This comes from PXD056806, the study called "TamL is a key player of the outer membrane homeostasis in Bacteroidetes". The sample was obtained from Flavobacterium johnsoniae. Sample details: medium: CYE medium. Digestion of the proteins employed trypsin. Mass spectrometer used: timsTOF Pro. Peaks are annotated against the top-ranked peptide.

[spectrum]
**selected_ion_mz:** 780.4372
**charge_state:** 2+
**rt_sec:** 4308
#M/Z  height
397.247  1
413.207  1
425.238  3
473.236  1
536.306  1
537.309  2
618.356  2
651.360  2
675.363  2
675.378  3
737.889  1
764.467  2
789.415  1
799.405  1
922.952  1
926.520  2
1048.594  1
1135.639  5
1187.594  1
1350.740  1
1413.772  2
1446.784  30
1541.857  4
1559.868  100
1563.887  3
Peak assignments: b4 = 425.238, y4 = 536.306, y5-NH3 = 618.356, y12^2 = 675.363, y9 = 1048.594, y10 = 1135.639, b13 = 1413.772, y13 = 1446.784, prec = 1559.868
ID: IPDVSGLDKVEFLK
Chance of being right: 90%
Other contenders: nothing close
Formula: C72H118N16O22; Calculated monoisotopic mass: 1558.8607 Da; Explained intensity: 84%; Bonds covered: 6 of 13; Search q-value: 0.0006; Precursor neutral mass: 1558.860 Da; Cleavage: one end was not made by the enzyme